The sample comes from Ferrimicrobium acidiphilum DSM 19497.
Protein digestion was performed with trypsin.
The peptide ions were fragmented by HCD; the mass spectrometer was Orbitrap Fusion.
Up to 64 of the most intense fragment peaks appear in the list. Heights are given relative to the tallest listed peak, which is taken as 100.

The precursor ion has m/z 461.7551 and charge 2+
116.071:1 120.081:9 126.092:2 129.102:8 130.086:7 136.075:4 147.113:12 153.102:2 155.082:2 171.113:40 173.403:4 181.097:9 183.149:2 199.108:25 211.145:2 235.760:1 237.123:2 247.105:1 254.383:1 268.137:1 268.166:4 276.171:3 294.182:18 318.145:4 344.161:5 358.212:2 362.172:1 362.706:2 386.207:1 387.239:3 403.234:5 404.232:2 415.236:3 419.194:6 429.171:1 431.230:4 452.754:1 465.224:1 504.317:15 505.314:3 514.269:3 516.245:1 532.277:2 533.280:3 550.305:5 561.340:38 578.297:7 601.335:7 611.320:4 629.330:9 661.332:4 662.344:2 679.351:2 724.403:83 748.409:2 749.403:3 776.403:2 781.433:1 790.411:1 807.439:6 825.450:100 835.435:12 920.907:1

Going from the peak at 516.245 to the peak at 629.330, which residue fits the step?
The gap is 113.085, which matches leucine or isoleucine (L/I), residue mass 113.084.

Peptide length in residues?
It has 8 residues.

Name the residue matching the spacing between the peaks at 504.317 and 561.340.
They sit 57.023 apart, and that matches glycine (G) (residue mass 57.021).

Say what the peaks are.
y1 +K 147.113, y2 +F 294.182, y4 +PL 504.317, y5 +G 561.340, y6 +Y 724.403, y6^2 362.706, y7 +T 825.450, b2 +PT 199.108, b3 +Y 362.172, b4 +G 419.194, b5 +P 516.245, b6 +L 629.330, b7 +F 776.403, y1-H2O 129.102, y1-NH3 130.086, y2-H2O 276.171, y7-H2O 807.439, b2-H2O 181.097, b3-H2O 344.161, b6-H2O 611.320, a2 171.113, a6 601.335, a7 748.409, precursor-H2O^2 452.754, internal GP 155.082, internal PL-CO 183.149, internal PL 211.145, internal GPL 268.166, internal YGP 318.145, internal PLF 358.212, internal GPLF 415.236, internal YGPL 431.230, immonium F 120.081, immonium Y 136.075

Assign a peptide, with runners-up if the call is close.
PTYGPLFK
Est. probability: 0.99